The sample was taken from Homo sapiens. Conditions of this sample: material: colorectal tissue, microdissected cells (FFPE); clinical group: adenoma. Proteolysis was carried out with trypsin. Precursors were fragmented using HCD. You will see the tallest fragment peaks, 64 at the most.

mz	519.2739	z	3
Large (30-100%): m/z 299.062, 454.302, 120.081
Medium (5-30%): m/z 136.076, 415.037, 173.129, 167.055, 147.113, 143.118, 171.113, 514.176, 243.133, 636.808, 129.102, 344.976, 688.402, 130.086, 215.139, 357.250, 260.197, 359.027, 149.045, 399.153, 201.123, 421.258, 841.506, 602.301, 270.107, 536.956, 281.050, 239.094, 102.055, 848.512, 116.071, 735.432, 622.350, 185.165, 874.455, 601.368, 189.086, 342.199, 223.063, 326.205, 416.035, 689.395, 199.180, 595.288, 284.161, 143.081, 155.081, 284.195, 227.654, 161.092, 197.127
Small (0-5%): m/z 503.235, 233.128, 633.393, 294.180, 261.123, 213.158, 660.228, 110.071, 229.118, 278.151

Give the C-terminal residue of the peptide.
Lysine [K].

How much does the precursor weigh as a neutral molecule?
1554.800 Da; that is (m/z − 1.00728) times 3.

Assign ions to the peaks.
y1 147.11, y2 260.20, y3 357.25, y4 454.30, y4++ 227.65, y5 601.37, y6 688.40, y12++ 636.81, b2 171.11, b3 284.20, y1-H2O 129.10, y1-NH3 130.09, a2 143.12, int PGD 270.11, int PGDE 399.15, int PGDED 514.18, immonium E 102.06, immonium F 120.08

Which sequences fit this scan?
AVIPGDEDASFPPLK (99%)

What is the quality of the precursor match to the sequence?
The deviation from the calculated m/z of 519.2716 is +4.4 ppm.

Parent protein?
Protein DOP1B (DOP1B, Q9Y3R5), residues 571 to 585.